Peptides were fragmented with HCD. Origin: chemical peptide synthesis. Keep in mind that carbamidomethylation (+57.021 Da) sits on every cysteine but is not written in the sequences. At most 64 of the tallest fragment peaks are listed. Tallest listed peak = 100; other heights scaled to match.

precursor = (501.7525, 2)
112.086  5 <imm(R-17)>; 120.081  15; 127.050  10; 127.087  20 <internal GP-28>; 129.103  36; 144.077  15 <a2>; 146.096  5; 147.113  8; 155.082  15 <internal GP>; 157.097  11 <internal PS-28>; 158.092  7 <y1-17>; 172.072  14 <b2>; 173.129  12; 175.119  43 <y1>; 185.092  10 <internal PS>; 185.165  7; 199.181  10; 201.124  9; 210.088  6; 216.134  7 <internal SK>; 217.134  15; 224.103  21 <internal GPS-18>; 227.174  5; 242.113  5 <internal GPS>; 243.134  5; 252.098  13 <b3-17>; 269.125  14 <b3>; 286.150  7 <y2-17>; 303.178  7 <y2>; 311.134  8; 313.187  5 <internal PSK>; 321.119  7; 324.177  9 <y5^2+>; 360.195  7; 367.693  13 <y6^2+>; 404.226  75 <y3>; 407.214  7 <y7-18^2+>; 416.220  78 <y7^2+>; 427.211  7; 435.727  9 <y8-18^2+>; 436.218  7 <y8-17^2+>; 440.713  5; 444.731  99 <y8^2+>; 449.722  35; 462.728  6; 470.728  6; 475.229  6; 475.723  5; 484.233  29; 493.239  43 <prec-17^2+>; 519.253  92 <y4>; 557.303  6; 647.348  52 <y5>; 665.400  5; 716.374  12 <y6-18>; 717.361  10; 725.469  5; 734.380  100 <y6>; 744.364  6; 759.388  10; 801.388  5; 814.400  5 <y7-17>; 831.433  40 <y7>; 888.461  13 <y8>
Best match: NGPSKDTQR (99%)
Modifications: none | Chemical formula: C39H67N15O16 | Calculated monoisotopic mass: 1001.4890 Da | Cleavages seen: 8 of 8 | Observed mass: 1001.490 Da | Stretches of unproven order: none